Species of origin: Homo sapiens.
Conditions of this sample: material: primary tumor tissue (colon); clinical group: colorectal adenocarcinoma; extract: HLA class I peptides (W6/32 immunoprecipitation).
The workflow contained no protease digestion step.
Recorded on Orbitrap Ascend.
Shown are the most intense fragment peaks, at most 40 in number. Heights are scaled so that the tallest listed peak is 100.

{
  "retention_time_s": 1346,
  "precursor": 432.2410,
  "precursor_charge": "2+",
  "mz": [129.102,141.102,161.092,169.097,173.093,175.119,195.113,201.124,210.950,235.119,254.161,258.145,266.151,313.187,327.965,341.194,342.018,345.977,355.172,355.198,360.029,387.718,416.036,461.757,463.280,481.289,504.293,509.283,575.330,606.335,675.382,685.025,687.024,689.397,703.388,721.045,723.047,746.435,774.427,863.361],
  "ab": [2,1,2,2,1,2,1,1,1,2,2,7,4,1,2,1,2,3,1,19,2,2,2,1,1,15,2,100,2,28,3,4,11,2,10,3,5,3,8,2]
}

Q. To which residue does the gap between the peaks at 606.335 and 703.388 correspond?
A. Taking the difference yields 97.053, in agreement with proline (P), residue mass 97.053.

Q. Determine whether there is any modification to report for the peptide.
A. No reportable modification.

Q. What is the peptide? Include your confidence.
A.
  RPSPAPPAA - firm

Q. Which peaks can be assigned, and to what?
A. {"internal-PA-CO": 141.102, "y2": 161.092, "internal-PA": 169.097, "internal-PP": 195.113, "b2": 254.161, "y3": 258.145, "internal-PAP": 266.151, "b3": 341.194, "y4": 355.198, "b8^2": 387.718, "a5": 481.289, "b5": 509.283, "b6": 606.335, "b7": 703.388, "a8": 746.435, "b8": 774.427}

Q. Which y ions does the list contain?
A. y2, y3 and y4.

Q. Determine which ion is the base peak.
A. It is b5 at m/z 509.283: the first 5 residues (RPSPA), charge 1+.

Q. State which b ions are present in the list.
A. b2, b3, b5, b6, b7 and b8.

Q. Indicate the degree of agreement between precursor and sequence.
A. +1.6 ppm, based on a calculated m/z of 432.2403.